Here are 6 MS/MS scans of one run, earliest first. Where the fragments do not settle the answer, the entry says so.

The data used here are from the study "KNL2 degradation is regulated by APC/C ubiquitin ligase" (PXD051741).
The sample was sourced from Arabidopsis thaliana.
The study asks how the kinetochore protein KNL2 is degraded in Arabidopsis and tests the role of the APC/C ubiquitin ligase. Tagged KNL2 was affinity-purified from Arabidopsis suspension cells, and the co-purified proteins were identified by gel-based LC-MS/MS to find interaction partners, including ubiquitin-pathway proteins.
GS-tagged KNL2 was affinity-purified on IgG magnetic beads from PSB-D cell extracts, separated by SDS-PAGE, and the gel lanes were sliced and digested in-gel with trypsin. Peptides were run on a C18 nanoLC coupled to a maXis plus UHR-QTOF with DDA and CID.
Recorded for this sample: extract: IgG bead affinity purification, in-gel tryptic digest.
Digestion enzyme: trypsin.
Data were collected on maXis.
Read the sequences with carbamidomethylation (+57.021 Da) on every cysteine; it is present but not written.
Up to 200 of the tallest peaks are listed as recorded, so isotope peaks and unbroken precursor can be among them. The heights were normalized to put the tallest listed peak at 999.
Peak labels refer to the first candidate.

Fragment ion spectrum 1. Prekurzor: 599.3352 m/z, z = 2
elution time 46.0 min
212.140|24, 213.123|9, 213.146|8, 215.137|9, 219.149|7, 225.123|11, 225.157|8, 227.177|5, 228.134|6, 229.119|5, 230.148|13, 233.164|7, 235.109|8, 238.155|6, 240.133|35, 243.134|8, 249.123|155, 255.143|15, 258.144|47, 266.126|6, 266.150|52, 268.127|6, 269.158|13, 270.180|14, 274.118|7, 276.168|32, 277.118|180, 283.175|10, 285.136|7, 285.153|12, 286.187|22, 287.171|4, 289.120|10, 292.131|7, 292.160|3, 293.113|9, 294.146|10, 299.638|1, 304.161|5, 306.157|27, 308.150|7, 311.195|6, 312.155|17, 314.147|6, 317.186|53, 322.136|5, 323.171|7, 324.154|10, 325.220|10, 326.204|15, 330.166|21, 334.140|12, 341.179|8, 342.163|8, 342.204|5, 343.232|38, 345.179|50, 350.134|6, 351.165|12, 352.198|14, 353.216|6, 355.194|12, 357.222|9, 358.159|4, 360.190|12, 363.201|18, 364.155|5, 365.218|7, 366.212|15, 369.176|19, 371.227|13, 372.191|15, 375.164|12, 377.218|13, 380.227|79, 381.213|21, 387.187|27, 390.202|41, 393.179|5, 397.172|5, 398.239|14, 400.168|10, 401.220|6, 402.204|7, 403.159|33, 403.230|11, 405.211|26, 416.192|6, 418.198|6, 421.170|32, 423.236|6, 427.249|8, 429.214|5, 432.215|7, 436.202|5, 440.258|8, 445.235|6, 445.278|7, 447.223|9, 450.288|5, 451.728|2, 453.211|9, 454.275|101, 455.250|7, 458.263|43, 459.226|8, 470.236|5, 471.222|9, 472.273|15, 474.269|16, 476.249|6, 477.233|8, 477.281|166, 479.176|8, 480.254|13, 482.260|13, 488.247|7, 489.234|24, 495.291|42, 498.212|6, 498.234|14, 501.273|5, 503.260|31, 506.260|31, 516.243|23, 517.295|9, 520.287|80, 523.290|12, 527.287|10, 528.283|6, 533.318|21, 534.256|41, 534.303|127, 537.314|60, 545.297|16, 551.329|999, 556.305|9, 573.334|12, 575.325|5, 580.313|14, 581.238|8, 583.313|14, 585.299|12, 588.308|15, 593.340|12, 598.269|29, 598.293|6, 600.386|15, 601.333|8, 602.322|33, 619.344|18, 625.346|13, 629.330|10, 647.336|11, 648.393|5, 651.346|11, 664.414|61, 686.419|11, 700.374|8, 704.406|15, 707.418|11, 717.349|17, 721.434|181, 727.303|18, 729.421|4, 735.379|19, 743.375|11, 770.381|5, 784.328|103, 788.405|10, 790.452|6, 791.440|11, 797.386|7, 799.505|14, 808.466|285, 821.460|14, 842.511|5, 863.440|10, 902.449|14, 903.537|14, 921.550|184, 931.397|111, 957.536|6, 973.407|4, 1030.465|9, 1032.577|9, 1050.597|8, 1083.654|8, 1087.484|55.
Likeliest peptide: no confident match
A peptide near this m/z would explain some peaks: IGVQIIQNALK/2 at m/z 598.87, with b3 270.180, b4 398.239, y4 445.278, y5 573.334, y6 686.419, y7 799.505, y10 1083.654

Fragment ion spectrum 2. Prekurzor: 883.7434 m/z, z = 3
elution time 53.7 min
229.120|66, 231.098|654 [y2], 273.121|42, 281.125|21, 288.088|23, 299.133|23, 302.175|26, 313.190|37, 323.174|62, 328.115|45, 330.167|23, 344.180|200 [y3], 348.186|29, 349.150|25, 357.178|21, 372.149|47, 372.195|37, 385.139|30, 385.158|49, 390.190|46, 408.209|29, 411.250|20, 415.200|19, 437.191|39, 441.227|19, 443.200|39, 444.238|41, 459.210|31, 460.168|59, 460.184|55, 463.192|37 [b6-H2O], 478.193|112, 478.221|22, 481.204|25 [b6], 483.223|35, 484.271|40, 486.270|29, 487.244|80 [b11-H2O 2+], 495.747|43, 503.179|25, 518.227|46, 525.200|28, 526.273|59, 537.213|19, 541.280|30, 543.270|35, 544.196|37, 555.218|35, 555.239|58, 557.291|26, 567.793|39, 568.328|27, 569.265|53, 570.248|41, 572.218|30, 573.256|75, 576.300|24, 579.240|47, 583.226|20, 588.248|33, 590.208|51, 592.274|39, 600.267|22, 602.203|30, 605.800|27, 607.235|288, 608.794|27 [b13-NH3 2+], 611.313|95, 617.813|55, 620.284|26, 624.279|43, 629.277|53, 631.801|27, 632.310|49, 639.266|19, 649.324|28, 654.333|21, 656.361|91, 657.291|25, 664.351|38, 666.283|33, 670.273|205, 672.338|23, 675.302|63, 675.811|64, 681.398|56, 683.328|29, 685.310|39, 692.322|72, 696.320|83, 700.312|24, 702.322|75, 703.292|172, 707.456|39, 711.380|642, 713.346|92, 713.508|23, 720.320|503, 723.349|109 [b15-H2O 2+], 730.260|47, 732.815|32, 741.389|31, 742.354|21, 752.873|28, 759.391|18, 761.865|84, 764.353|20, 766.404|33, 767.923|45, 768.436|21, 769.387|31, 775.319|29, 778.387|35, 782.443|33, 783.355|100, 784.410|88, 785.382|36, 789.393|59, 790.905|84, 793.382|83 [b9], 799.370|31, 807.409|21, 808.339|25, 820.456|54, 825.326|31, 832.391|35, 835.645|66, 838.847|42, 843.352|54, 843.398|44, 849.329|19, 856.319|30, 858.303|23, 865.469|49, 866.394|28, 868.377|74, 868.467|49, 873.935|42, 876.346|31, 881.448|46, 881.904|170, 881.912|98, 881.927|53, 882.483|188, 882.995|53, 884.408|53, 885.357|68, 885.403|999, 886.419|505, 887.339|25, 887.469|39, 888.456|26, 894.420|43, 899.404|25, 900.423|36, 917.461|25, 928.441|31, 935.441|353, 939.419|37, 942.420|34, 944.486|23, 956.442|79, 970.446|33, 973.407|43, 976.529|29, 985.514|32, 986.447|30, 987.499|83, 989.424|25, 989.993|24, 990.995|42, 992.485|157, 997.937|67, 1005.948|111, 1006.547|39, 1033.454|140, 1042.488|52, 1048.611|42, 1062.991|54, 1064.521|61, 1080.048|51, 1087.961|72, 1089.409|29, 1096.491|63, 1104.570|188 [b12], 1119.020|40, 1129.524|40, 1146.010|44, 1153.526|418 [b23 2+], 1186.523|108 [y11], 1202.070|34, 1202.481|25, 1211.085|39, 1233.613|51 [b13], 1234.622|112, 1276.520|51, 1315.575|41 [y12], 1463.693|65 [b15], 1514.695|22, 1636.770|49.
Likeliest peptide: (pyro)-QAPGSGPSKPTIETEGDADNEQILPD 90%

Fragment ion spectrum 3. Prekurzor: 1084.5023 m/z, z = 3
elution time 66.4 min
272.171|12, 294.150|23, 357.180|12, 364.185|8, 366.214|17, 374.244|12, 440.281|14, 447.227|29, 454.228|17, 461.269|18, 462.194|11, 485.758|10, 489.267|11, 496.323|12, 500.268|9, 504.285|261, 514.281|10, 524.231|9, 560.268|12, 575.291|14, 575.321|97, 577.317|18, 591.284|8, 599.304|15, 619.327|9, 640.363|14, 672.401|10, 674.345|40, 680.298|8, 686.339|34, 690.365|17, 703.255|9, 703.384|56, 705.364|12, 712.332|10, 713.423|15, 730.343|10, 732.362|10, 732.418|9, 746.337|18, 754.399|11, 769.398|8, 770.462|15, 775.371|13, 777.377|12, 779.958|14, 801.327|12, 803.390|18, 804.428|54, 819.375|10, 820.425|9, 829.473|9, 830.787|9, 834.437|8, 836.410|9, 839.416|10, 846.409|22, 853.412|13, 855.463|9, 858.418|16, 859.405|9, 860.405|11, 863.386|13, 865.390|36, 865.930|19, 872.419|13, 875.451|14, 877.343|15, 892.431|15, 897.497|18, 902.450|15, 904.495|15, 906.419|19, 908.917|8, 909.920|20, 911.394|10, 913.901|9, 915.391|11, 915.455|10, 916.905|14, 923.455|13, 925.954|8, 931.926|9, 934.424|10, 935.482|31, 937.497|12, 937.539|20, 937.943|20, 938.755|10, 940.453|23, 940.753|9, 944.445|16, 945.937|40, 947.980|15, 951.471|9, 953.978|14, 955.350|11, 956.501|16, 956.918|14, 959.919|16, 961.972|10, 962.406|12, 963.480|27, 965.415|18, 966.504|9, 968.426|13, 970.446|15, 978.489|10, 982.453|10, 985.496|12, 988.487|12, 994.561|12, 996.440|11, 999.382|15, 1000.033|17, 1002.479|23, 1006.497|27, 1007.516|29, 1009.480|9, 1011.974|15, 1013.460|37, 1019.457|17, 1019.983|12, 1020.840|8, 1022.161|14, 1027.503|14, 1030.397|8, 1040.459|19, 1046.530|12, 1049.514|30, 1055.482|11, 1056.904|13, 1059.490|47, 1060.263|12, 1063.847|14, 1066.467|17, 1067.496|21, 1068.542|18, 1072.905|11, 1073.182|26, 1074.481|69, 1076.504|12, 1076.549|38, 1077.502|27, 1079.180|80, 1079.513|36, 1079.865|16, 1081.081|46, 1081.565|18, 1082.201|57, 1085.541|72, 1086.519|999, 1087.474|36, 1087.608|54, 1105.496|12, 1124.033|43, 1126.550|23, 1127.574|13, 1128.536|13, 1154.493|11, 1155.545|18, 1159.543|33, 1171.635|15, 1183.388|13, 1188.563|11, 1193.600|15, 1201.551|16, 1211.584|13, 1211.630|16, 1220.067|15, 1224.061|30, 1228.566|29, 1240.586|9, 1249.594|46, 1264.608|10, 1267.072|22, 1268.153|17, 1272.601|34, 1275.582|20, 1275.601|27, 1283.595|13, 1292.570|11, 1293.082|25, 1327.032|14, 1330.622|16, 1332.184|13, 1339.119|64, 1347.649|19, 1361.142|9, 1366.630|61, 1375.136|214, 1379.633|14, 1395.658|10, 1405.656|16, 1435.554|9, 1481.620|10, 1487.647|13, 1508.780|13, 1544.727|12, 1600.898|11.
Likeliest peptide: unidentified

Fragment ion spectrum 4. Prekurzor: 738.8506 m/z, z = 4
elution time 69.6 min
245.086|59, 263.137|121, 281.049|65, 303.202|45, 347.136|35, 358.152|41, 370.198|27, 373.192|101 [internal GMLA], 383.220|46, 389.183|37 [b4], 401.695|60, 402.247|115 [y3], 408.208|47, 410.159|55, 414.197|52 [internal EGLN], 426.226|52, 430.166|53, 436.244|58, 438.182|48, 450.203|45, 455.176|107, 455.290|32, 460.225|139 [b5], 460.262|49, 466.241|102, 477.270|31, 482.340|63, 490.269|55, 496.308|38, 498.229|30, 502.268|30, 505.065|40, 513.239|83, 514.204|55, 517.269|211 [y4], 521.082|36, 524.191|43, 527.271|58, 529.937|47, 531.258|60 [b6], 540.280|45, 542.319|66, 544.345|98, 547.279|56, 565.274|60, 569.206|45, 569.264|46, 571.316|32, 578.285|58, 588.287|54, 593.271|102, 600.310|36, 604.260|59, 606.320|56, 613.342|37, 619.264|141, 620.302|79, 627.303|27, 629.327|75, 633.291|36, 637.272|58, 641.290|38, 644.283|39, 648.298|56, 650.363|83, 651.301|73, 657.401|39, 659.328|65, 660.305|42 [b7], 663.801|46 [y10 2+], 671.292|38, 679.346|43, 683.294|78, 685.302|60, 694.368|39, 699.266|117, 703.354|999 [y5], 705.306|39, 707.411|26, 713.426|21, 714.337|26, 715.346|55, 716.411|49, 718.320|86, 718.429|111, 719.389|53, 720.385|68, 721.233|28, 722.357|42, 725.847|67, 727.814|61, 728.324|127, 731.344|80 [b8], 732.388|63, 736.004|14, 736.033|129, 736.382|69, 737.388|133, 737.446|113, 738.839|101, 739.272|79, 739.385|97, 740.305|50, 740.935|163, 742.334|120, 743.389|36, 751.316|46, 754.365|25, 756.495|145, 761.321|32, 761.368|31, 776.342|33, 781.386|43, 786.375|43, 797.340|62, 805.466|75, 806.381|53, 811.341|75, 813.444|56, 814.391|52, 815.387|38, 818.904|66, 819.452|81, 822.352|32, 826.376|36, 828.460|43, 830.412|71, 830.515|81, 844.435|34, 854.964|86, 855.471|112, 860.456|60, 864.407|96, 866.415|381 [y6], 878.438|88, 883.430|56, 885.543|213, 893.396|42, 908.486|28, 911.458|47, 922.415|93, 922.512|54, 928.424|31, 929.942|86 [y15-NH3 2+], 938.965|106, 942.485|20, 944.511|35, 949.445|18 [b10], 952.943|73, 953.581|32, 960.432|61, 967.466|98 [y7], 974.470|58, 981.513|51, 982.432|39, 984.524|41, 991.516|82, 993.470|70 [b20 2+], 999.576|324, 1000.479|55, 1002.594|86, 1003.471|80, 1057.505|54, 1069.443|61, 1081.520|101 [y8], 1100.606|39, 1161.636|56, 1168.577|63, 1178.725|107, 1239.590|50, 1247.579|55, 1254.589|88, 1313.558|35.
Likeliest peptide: SGMLAAEAAFGALHEGLNMNTYWDNLR 90%

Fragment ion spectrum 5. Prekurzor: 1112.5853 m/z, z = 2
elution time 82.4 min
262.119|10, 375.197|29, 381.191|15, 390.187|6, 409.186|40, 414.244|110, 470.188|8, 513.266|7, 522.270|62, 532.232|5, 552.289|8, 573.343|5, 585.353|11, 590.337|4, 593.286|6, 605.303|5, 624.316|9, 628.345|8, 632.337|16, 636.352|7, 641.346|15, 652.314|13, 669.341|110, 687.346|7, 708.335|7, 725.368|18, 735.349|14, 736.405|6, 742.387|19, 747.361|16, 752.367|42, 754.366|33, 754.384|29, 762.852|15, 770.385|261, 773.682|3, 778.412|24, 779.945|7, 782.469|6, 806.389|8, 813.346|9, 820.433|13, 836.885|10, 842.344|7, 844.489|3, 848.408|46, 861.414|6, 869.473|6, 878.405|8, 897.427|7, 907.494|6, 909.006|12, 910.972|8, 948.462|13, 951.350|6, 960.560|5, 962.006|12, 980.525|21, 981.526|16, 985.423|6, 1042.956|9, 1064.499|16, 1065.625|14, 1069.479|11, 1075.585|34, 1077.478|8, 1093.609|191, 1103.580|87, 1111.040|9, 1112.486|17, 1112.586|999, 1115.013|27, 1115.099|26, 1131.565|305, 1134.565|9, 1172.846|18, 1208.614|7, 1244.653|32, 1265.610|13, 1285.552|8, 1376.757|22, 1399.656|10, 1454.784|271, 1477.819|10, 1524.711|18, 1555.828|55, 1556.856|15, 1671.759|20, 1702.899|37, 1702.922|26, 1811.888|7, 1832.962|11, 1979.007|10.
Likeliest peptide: no confident match

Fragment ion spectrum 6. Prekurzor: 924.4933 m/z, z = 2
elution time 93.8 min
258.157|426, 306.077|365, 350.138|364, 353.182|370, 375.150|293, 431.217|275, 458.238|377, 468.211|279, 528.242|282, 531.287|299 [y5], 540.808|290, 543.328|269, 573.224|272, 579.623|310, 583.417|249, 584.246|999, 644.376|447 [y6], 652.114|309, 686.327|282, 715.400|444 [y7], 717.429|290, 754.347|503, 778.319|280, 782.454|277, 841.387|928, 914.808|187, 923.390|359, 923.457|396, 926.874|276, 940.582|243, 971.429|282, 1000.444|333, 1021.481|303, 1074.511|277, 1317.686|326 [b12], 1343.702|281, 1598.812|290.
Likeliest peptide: TFLDSVDELLAIAGDLR 50%